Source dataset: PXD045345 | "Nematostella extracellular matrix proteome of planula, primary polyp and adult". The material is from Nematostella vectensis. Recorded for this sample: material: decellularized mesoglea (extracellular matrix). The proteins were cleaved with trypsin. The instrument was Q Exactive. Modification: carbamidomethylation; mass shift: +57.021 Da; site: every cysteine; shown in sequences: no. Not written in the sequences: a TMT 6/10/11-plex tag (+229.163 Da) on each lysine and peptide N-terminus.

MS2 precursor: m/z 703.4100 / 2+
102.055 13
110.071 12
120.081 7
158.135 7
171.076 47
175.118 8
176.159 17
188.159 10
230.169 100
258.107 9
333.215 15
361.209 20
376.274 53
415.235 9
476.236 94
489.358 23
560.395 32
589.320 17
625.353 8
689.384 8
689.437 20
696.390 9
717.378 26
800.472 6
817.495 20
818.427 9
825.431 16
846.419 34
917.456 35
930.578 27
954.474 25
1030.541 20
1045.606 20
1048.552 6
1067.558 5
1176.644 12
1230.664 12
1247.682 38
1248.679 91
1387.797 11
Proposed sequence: MDIQEALK (prob. 0.99)
Formula: C56[13C]8H110N12[15N]2O18S | Calculated mass: 1404.8052 Da | Precursor mass error: +0.2 ppm | Matched intensity: 63% | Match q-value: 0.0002 | Measured neutral mass: 1404.805 Da | Order taken from the database: none
Peak assignments: 230.17: intact tag | 476.24: b2 | 376.27: y1 | 917.46: b6 | 846.42: b5 | 560.40: y3 | 930.58: y6 | 717.38: b4 | 489.36: y2 | 817.50: y5 | 1030.54: b7 | 1045.61: y7 | 361.21: b1 | 689.44: y4 | 589.32: b3 | 333.22: a1 | 102.06: imm. E | 258.11: internal-QE | 818.43: a5 | 689.38: a4 | 800.47: y5-NH3